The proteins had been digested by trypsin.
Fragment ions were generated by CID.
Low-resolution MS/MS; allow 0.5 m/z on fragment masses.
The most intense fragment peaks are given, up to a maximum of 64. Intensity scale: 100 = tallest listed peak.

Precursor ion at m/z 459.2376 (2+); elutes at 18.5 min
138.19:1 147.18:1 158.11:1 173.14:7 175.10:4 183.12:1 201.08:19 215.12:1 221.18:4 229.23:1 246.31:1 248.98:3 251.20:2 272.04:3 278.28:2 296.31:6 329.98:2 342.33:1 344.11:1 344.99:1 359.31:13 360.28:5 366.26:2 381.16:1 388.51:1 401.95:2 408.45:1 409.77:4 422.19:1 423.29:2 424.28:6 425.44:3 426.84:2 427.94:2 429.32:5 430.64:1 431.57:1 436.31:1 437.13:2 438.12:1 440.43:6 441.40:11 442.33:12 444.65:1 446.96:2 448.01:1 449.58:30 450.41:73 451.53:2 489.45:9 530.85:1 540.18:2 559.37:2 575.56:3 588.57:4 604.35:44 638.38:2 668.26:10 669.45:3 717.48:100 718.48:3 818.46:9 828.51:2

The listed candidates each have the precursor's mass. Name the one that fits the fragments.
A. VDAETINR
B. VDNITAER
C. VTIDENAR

C, i.e. VTIDENAR.

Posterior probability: 99%
Peak labels:
173.14 → a2
175.10 → y1
201.08 → b2
296.31 → b3-18
359.31 → y6^2+
360.28 → y3
409.77 → y7^2+
429.32 → b4
450.41 → precursor-18^2+
489.45 → y4
604.35 → y5
717.48 → y6
718.48 → y6 isotope
818.46 → y7